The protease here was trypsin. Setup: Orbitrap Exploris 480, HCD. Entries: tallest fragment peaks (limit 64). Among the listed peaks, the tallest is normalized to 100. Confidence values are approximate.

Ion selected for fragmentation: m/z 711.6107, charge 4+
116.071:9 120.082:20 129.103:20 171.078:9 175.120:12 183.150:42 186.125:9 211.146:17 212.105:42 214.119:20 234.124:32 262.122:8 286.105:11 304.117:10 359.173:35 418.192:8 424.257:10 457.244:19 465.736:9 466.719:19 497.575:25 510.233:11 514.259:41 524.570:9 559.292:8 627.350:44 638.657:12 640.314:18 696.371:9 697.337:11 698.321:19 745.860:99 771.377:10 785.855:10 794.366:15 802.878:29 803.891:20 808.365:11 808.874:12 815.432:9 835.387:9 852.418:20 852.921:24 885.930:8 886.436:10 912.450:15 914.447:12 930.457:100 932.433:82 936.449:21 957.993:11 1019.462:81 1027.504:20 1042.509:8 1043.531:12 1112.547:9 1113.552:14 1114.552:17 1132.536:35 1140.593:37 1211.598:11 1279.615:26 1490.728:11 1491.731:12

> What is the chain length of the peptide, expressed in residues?
It contains 25 residues.

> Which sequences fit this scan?
KDNVGISTDPIVNPNFISPHNFMMR
Probability: 0.99

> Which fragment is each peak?
175.120 [y1 +R]; 698.321 [y5]; 835.387 [y6 +H]; 418.192 [y6(2+)]; 932.433 [y7 +P]; 466.719 [y7(2+)]; 1019.462 [y8 +S]; 510.233 [y8(2+)]; 1132.536 [y9 +I]; 1279.615 [y10 +F]; 640.314 [y10(2+)]; 697.337 [y11(2+) +N]; 1490.728 [y12 +P]; 745.860 [y12(2+)]; 497.575 [y12(3+)]; 802.878 [y13(2+) +N]; 852.418 [y14(2+) +V]; 638.657 [y16(3+) +PI]; 457.244 [b4]; 514.259 [b5 +G]; 627.350 [b6 +I]; 815.432 [b8 +ST]; 930.457 [b9 +D]; 465.736 [b9(2+)]; 1027.504 [b10 +P]; 1140.593 [b11 +I]; 1114.552 [y9-H2O]; 794.366 [y13-NH3(2+)]; 171.078 [b3-NH3(2+)]; 696.371 [b7-H2O]; 912.450 [b9-H2O]; 183.150 [PI-CO internal]; 186.125 [NV-CO internal]; 211.146 [PI internal]; 212.105 [NP internal]; 214.119 [NV internal]; 234.124 [NF-CO internal]; 262.122 [NF internal]; 286.105 [STD-H2O internal]; 304.117 [STD internal]; 359.173 [PNF internal]; 424.257 [PIVN internal]; 559.292 [PNFIS internal]; 120.082 [imm F]; 852.921 [y14(2+)+i]; 1491.731 [y12+i]

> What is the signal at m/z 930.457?
m/z: 930.457 | Ion: b9 | Description: the first 9 residues (KDNVGISTD), charge 1+

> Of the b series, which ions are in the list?
b4, b5, b6, b8, b9, b10 and b11.

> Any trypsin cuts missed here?
Yes, 1; the enzyme did not cut after K1.